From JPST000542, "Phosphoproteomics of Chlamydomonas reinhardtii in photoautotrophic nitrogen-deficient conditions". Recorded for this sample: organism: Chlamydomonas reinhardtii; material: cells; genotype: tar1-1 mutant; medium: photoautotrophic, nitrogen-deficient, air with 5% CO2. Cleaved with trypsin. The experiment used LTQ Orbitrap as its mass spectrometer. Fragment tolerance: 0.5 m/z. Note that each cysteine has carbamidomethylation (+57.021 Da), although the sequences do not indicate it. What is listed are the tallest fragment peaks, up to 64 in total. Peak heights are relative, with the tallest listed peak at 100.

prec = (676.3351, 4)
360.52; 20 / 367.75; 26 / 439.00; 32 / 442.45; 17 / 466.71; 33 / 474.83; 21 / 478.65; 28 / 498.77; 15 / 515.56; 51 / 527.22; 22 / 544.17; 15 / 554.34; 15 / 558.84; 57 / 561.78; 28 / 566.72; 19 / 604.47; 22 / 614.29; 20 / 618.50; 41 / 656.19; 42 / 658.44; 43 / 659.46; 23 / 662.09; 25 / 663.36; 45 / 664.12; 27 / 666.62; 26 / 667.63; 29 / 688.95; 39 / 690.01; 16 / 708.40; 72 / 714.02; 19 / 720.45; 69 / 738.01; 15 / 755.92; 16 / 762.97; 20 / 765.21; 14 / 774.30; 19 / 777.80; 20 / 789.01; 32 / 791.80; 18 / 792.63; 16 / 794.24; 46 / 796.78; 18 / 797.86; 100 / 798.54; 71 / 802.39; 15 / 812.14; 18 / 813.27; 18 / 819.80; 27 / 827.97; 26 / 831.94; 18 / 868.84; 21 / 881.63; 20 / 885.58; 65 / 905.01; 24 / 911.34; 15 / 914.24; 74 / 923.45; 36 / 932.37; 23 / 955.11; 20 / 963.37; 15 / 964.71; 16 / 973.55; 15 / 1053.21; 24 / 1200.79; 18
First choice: LVVPATPVVGDDYLFSPGVET[Phospho]PGHR, fair, 65%; alternatively LVVPATPVVGDDYLFS[Phospho]PGVETPGHR, speculative, 30%
Same sequence; the site is what is uncertain.
Peaks accounted for, assuming the first: y22+++ at 797.86, y16++ or b18++ at 914.24, y19+++ at 708.40, b14++ at 720.45, y15++ at 885.58, y10++ at 558.84, b15++ at 794.24, y12++ at 688.95, y8++ or y9-H3PO4++ at 466.71, y14++ at 827.97, y8 at 932.37, y17++ at 963.37